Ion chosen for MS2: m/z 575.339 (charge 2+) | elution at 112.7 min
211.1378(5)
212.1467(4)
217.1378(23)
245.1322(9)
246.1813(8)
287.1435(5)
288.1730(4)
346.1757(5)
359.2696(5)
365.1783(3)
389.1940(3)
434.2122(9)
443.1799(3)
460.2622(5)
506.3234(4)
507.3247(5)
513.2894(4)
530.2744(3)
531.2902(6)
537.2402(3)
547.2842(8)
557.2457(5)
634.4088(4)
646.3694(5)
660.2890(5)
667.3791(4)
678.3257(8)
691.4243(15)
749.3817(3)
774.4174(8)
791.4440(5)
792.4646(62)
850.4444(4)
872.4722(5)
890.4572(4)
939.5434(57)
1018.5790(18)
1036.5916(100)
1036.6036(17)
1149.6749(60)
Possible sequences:
- IPFTGQFLVK (confidence 99%)
PTMs: none | Calculated mass: 1148.6594 Da | Intensity explained: 70% | Bond coverage: 7 of 9 | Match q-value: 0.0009 | Precursor neutral mass: 1148.663 Da | Order not fixed by the main ion series: Q6-F7, V9-K10
Peak assignments: 1036.59 is y9, 792.46 is y7, 1149.67 is precursor, 939.54 is y8, 217.14 is internal-PF-CO, 1018.58 is y9-H2O, 691.42 is y6, 245.13 is internal-PF, 246.18 is y2, 359.27 is y3, 634.41 is y5

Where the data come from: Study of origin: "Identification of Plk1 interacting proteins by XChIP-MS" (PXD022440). The analysed material came from Xenopus laevis. Conditions of this sample: material: chromatin immunoprecipitate from sperm nuclei replicated in egg extract; extract: formaldehyde cross-linked chromatin immunoprecipitation, in-gel tryptic digest. The digestion used trypsin. Data acquired on TripleTOF 4600.